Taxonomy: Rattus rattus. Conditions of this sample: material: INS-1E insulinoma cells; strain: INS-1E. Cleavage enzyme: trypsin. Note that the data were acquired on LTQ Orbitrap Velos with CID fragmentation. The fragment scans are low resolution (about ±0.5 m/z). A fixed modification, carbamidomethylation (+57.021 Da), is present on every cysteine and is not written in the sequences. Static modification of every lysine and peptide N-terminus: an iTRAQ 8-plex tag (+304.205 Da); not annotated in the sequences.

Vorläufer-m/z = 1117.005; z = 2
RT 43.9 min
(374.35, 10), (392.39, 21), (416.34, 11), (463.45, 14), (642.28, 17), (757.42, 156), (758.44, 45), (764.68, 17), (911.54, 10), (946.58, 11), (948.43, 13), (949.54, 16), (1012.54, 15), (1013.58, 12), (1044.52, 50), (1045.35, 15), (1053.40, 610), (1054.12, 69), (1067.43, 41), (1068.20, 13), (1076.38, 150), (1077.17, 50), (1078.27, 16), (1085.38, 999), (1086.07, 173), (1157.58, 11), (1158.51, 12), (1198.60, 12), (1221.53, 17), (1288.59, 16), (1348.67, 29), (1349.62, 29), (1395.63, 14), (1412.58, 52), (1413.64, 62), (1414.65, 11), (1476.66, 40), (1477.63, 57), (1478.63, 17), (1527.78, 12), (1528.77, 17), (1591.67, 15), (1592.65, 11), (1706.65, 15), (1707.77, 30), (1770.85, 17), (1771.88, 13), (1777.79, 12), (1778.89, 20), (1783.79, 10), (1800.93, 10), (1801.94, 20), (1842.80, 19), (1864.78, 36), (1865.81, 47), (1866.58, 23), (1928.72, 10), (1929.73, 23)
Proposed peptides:
1. SAYDSTM(+31.99)ETM(+15.99)NYAQIR - 40%
2. none of these - 60%
Measured neutral mass: 2231.995 Da
Peak identities: 392.39 [b1]